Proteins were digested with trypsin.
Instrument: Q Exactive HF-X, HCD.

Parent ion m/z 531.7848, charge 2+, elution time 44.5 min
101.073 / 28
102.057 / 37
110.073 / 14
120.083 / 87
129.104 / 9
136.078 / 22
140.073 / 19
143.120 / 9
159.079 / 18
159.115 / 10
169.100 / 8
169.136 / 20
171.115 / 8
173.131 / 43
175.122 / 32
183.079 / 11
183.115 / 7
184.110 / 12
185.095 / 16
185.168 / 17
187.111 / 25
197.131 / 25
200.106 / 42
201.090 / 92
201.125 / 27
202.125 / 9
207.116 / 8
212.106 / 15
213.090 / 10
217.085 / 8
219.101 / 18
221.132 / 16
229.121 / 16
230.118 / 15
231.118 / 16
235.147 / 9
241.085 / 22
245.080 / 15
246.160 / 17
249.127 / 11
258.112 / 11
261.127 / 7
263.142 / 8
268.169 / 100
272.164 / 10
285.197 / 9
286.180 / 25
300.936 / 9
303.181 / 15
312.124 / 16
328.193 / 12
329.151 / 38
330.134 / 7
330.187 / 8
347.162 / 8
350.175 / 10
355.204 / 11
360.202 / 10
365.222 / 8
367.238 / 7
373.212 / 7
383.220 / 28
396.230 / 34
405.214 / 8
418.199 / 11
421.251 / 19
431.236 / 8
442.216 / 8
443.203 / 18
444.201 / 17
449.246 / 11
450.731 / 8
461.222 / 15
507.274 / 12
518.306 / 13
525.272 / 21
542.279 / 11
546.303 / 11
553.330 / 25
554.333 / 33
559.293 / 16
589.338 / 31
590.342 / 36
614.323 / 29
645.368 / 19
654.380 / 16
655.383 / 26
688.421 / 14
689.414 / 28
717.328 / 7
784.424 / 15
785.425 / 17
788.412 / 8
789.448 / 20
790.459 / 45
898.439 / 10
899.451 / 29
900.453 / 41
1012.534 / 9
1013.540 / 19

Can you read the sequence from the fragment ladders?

For the precursor at m/z 531.7848 in charge state 2+, the neutral mass is 1061.555 Da.

y series | from C-terminus | start H2O + H+ (19.018):
y2 219.101: +200.083 = a gap that may be A + E (this step gives no order)
y3 347.162: +128.061 = Q
y4 418.199: +71.037 = A
y6 614.323: +196.124 = a gap that may be P + V (this step gives no order)
Interval from the last y ion to the full peptide (MH+): 448.24 = unidentified residues

Take a proton (1.007) as the start and read the b series from the N-terminus:
b2 187.111: +186.104 = a gap that may be S + V (this step gives no order)
b3 286.180: +99.069 = V
b4 449.246: +163.066 = Y
b5 546.303: +97.057 = P
b6 645.368: +99.065 = V

Putting the steps together: {186.104}VYPVAQ{200.083}. This is not a full sequence.

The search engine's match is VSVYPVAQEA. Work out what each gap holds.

VS weighs 186.100, for the gap of 186.104.
EA weighs 200.080, for the gap of 200.083.
The whole peptide comes to 1061.539 Da, against 1061.555 measured.

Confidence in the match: 99%
Peak labels:
| m/z | ion |
|---|---|
| 219.101 | y2 |
| 347.162 | y3 |
| 418.199 | y4 |
| 614.323 | y6 |
| 187.111 | b2 |
| 286.180 | b3 |
| 449.246 | b4 |
| 546.303 | b5 |
| 645.368 | b6 |
| 201.090 | y2-H2O |
| 329.151 | y3-H2O |
| 330.134 | y3-NH3 |
| 169.100 | b2-H2O |
| 268.169 | b3-H2O |
| 431.236 | b4-H2O |
| 159.115 | a2 |
| 421.251 | a4 |
| 518.306 | a5 |
| 350.175 | int SVY |
| 396.230 | int PVAQ |
| 525.272 | int PVAQE |
| 101.073 | immonium Q |
| 102.057 | immonium E |
| 136.078 | immonium Y |